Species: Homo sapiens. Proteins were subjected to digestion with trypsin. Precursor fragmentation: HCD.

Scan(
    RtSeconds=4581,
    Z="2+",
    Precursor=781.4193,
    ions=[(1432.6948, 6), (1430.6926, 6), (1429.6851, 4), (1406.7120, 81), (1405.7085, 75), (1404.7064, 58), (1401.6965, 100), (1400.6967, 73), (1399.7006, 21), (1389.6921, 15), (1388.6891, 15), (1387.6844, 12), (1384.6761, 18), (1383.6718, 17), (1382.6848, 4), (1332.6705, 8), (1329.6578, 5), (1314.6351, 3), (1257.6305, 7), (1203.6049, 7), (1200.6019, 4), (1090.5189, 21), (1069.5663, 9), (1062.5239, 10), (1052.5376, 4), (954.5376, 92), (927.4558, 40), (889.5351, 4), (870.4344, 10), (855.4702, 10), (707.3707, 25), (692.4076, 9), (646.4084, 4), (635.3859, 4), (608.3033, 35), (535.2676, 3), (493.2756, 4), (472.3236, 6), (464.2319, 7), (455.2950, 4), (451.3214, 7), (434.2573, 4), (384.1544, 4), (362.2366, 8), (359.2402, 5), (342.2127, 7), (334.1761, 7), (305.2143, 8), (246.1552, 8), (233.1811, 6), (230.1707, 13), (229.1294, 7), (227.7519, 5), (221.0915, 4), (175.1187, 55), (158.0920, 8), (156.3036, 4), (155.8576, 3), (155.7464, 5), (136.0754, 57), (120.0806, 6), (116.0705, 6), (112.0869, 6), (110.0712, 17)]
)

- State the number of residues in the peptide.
  Its length is 11 residues.

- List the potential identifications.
  (+304.21)-GMDVYGYLLAR [99%]

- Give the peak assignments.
  112.0869: Imm-R-NH3, 136.0754: Imm-Y, 158.0920: y1-NH3, 175.1187: y1, 229.1294: y2-NH3, 246.1552: y2, 305.2143: intact tag, 334.1761: internal GYL, 342.2127: y3-NH3, 359.2402: y3, 362.2366: b1, 384.1544: internal YGY, 455.2950: y4-NH3, 472.3236: y4, 493.2756: b2, 608.3033: b3, 635.3859: y5, 692.4076: y6, 707.3707: b4, 855.4702: y7, 870.4344: b5, 927.4558: b6, 954.5376: y8, 1052.5376: y9-NH3, 1062.5239: a7, 1069.5663: y9, 1090.5189: b7, 1200.6019: y10, 1203.6049: b8

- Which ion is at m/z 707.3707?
  It is b4 at m/z 707.3707: the first 4 residues (GMDV), charge 1+.

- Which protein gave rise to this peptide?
  Anaphase-promoting complex subunit 7 (ANAPC7, Q9UJX3), residues 273 to 283.

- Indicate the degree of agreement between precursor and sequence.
  Error -3.5 ppm vs. calculated m/z 781.4220.

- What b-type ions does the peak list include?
  b1, b2, b3, b4, b5, b6, b7 and b8.